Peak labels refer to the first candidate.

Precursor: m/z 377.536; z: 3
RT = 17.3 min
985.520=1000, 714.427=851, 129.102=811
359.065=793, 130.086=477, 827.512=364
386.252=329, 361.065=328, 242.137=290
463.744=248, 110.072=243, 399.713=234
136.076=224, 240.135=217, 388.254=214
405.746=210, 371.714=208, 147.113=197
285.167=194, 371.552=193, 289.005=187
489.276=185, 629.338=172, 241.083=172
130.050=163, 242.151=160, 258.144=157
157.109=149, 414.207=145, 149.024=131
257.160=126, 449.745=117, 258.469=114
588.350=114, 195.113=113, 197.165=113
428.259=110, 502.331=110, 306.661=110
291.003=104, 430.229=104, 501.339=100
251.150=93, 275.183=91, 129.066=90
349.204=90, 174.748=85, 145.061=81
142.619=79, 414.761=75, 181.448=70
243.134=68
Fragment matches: 489.28 y4+, 588.35 y5+ +V, 285.17 b2+ +RQ, 414.21 b3+ +E, 399.71 b6++ +EVR, 463.74 b7++ +Q
Possible peptides:
1. RQEEVRQSV	high
Molecular formula: C45H79N17O17
Bond coverage: 6 of 8
Observed mass: 1129.586 Da
Order not shown by the fragments: R1-Q2, S8-V9

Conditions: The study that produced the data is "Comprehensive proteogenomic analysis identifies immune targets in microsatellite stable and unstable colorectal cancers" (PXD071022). organism=Homo sapiens. The sample: material: primary tumor tissue (colon); clinical group: colorectal adenocarcinoma; extract: HLA class I peptides (W6/32 immunoprecipitation). No protease step here; the peptides were measured undigested. Note that the instrument was Orbitrap Ascend.